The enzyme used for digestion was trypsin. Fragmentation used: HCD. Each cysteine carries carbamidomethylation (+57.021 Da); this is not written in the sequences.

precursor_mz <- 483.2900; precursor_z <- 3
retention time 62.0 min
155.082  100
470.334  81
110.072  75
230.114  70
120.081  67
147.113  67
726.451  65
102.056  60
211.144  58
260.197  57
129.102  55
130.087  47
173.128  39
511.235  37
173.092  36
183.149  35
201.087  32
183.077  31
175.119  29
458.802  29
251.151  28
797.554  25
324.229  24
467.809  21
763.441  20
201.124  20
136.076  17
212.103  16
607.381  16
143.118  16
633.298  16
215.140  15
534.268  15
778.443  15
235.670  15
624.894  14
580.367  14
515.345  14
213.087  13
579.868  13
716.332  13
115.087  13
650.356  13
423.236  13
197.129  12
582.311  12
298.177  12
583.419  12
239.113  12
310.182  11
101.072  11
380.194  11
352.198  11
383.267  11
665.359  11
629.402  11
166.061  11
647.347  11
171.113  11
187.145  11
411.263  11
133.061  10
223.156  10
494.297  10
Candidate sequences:
1) EAAELHTLLPLLK [very high]
Modified residues: none
Formula: C67H114N16O19
Error: +2.5 ppm
Share of listed intensity explained: 45%
Cleavages seen: 8 of 12
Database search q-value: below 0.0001
Measured neutral mass: 1446.848 Da
Annotation: [(102.056, "a1"), (110.072, "imm H"), (129.102, "y1-H2O"), (130.087, "y1-NH3"), (147.113, "y1"), (173.092, "a2"), (183.077, "b2-H2O"), (187.145, "y3++"), (201.087, "b2"), (235.670, "y4++"), (260.197, "y2"), (324.229, "int. LLP"), (352.198, "int. LHT"), (380.194, "int. ELH"), (458.802, "y8-H2O++"), (467.809, "y8++"), (470.334, "y4"), (515.345, "y9-H2O++"), (579.868, "y10-H2O++"), (580.367, "y10-H2O++ 13C"), (583.419, "y5"), (633.298, "b6-H2O"), (797.554, "y7")]